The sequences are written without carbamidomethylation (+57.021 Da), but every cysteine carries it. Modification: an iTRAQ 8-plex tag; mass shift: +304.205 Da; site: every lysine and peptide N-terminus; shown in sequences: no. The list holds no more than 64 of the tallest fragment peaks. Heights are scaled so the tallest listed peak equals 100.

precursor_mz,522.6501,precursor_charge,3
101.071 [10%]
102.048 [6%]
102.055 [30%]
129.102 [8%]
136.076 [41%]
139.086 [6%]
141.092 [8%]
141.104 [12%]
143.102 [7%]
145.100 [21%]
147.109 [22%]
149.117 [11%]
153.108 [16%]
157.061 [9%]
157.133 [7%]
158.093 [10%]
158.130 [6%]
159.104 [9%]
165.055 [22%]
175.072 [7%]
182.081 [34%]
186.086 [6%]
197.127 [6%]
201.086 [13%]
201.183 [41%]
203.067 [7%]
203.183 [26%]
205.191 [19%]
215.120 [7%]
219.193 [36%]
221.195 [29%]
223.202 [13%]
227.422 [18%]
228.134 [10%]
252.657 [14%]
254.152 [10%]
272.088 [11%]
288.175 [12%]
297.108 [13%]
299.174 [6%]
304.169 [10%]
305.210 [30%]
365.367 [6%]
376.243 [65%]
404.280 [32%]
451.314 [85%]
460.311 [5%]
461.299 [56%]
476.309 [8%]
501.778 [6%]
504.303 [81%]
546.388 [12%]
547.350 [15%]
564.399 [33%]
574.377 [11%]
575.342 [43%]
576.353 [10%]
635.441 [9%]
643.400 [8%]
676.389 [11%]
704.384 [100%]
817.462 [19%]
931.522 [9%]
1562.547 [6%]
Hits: {"AQAELNALK": "99%"}
Modified residues: only the fixed ones
Calculated mass: 1564.9398 Da
Cleavages seen: 8 of 8
Order not shown by the fragments: none
Matched peaks: 101.071 (Q immonium), 102.055 (E immonium), 305.210 (whole tag), 376.243 (b1), 451.314 (y1), 476.309 (a2), 504.303 (b2), 546.388 (y2-H2O), 547.350 (a3), 564.399 (y2), 575.342 (b3), 635.441 (y3), 676.389 (a4), 704.384 (b4), 817.462 (b5), 931.522 (b6)

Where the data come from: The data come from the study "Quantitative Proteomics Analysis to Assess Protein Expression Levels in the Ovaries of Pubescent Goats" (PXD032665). The sample originates from Capra hircus. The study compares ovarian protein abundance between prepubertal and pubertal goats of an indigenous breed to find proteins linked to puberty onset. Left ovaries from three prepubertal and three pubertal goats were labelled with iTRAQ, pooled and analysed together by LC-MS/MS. Proteins were subjected to digestion with trypsin. Instrument: Q Exactive HF.